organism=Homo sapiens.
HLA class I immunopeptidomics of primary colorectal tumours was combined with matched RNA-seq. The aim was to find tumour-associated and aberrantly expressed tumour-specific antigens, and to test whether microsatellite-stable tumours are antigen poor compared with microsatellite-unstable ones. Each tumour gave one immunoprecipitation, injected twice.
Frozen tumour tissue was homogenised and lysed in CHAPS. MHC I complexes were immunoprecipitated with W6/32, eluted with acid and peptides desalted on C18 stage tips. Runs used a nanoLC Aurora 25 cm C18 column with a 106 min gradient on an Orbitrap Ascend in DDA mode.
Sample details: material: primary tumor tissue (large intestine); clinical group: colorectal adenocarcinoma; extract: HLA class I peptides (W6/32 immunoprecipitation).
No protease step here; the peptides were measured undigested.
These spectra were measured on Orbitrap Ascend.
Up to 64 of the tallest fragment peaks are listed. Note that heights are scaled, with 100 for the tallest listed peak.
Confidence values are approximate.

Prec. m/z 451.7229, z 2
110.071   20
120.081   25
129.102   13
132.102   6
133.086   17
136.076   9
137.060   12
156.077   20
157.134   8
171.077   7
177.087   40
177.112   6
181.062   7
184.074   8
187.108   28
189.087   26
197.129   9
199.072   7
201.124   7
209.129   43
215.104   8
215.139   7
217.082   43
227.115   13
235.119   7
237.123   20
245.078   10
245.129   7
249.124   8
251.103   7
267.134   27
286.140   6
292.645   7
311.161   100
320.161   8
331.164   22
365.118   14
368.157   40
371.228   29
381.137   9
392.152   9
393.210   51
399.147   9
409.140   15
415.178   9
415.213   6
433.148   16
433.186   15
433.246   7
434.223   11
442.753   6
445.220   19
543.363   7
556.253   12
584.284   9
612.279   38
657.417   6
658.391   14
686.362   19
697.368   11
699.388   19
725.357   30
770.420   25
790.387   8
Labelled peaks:
- b2+, 217.082
- a2+, 189.087
- F immonium, 120.081
- H immonium, 110.071
- y1+, 156.077
- y4+, 445.220
- y6+, 686.362
- y2+, 227.115
- y5-NH3+, 556.253
- b2-H2O+, 199.072
Call: SELQAFAH
Conf.: good, 95%
Mods: none
Chemical formula: C40H59N11O13
Calculated monoisotopic mass: 901.4294 Da
Intensity explained: 19%
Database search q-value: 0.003
Protein match: Interferon regulatory factor 4 (IRF4, Q15306)
Location: 366-373
Taxon: Homo sapiens
Neutral mass: 901.431 Da